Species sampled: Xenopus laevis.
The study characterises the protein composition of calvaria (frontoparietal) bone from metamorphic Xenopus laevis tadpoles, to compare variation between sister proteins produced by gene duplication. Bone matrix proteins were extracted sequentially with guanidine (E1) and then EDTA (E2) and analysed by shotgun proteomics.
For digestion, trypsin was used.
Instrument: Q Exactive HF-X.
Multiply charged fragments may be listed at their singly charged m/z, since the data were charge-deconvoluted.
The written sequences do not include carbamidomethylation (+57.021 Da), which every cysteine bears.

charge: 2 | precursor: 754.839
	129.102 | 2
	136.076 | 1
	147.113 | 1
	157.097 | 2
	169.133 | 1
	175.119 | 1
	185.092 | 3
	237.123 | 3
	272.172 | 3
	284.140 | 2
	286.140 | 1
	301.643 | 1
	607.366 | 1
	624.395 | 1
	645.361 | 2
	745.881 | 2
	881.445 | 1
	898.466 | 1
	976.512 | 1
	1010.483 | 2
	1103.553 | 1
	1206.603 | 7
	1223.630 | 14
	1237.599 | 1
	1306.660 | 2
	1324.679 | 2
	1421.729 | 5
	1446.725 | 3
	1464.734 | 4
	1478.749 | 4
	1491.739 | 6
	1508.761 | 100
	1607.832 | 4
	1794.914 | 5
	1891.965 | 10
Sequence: LGEM[Oxidation]WNNLSDGEK
Confidence: 0.60
Observed mass: 1507.663 Da
Ions assigned:
m/z 129.102: y1-H2O
m/z 147.113: y1